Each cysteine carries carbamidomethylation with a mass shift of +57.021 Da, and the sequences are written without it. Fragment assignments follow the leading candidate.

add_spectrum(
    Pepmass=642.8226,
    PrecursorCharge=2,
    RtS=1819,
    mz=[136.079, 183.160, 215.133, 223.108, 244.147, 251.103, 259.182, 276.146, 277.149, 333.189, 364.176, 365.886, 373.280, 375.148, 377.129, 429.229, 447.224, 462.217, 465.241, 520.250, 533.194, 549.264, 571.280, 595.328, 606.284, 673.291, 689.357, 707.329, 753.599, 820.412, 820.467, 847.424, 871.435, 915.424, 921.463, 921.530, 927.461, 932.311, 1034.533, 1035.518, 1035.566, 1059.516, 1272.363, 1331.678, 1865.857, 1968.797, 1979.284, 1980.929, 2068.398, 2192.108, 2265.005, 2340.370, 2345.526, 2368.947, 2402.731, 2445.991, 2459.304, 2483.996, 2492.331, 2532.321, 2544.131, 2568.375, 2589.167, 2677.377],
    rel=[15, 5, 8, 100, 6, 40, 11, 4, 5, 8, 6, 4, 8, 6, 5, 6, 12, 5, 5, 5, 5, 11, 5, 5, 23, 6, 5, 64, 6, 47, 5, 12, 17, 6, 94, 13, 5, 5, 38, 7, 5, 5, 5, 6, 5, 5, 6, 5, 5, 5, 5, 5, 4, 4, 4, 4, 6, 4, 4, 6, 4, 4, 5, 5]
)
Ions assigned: 333.189 is y2 +WK, 549.264 is y4 +SE, 606.284 is y5 +G, 707.329 is y6 +T, 820.412 is y7 +L, 921.463 is y8 +T, 1034.533 is y9 +L, 251.103 is b2 +SY, 447.224 is b4-H2O, 223.108 is a2, 375.148 is internal TGSE
Leading candidate: SYLTLTGSEWK
Certainty: very high
Modified residues: none
Matched intensity: 58%
Precursor neutral mass: 1283.631 Da
Peptide ends: one end was not made by the enzyme

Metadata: Peptides were generated by digestion with trypsin. Spectra from TripleTOF 6600.